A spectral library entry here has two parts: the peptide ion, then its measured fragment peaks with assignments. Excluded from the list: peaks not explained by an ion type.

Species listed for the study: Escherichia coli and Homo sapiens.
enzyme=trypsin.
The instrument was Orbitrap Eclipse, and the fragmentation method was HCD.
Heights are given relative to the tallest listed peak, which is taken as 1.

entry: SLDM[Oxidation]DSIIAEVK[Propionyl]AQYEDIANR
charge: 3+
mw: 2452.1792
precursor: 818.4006
mass_to_charge: [136.0753, 173.1280, 175.1184, 201.1228, 284.1963, 289.1614, 316.1497, 360.1987, 384.2230, 473.2827, 578.2127, 588.3095, 632.3202, 717.3521, 760.3172, 778.3281, 880.4153, 891.4090, 990.4599, 991.4481, 1008.4733, 1062.4875, 1079.5100, 1091.5005, 1263.6326, 1562.7737]
ab: [0.14, 0.33, 0.15, 0.16, 0.11, 0.12, 0.21, 0.28, 0.11, 0.27, 0.10, 0.26, 0.08, 0.39, 0.11, 0.13, 0.67, 0.08, 0.09, 0.19, 0.48, 0.08, 1.00, 0.08, 0.42, 0.11]
annotation: ["imm. Y", "a2", "y1", "b2", "internal VK[Propionyl]", "y2", "b3", "y3", "internal K[Propionyl]AQ", "y4", "b5", "y5", "y10^2", "y6", "b7-H2O", "b7", "y7", "b8", "y8-H2O", "y8-NH3", "y8", "y9-NH3", "y9", "b10", "y10", "y13"]
Probability: 90%